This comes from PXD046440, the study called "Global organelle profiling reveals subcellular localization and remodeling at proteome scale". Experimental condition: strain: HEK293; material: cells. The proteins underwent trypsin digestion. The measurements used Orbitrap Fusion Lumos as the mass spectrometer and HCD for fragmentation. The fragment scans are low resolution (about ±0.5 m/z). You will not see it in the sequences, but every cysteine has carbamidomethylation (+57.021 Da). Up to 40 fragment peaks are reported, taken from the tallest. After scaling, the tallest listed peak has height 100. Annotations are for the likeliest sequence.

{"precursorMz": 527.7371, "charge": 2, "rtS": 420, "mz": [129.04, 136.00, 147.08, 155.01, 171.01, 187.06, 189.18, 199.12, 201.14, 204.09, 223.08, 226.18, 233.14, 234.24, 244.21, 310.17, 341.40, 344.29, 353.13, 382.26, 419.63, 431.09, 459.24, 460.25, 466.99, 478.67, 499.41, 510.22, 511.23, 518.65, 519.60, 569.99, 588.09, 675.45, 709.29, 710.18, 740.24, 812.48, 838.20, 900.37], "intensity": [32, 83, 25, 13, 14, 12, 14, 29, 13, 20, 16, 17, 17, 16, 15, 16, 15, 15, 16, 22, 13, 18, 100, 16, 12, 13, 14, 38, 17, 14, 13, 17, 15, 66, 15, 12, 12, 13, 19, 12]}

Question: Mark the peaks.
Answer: y(1)+ 147.08, y(4)+ 459.24, y(5)+ 588.09, y(6)+ 675.45, y(7)+ 838.20, y(7)++ 419.63, b(4)+ 466.99, y(1)-H2O+ 129.04, b(2)-H2O+ 199.12, a(2)+ 189.18, prec-H2O++ 518.65, imm Y 136.00, y(4)+ 13C 460.25

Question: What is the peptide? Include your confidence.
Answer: ESYSEPQSK (99%)

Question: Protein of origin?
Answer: Spatacsin (SPG11, Q96JI7, Homo sapiens), residues 596 to 604.